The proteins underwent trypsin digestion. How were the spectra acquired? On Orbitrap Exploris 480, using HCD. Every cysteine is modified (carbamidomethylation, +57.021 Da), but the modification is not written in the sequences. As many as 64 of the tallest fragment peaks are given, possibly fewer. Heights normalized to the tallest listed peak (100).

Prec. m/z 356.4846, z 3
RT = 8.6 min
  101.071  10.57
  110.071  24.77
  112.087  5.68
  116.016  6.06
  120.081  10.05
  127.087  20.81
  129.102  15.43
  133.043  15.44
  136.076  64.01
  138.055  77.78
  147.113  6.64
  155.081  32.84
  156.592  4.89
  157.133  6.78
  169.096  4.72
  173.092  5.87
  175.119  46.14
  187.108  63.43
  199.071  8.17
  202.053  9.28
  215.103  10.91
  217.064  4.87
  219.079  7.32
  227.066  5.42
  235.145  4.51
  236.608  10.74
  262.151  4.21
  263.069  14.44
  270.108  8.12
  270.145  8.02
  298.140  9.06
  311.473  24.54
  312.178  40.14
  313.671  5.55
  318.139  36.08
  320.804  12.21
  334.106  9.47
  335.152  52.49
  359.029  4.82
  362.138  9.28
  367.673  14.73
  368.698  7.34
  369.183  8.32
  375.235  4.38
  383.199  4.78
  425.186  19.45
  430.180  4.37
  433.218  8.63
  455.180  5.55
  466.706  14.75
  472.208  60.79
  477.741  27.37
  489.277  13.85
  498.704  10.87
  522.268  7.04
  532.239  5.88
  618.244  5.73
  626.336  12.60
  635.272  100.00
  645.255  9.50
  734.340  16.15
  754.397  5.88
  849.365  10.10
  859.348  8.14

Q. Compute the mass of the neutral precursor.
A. 1066.432 Da, obtained as 3 × (m/z − 1.00728).

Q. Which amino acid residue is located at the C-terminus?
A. R, arginine.

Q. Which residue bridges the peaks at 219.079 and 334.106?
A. For a gap of 115.027, the match is aspartate (D), with residue mass 115.027.

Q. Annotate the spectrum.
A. 175.12 is y1, 312.18 is y2, 156.59 is y2(2+), 472.21 is y3, 236.61 is y3(2+), 635.27 is y4, 318.14 is y4(2+), 734.34 is y5, 367.67 is y5(2+), 849.37 is y6, 425.19 is y6(2+), 498.70 is y7(2+), 219.08 is b2, 334.11 is b3, 455.18 is y3-NH3, 618.24 is y4-NH3, 466.71 is y7-CH4SO(2+), 155.08 is b2-CH4SO, 270.11 is b3-CH4SO, 532.24 is b5-CH4SO, 335.15 is precursor-CH4SO(3+), 187.11 is internal DV-CO, 215.10 is internal DV, 263.07 is internal M[Oxidation]D, 362.14 is internal M[Oxidation]DV, 110.07 is imm. H, 112.09 is imm. R-NH3, 133.04 is imm. C(cam), 136.08 is imm. Y

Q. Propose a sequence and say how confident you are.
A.
1. AM[Oxidation]DVYCHR (confidence 99%)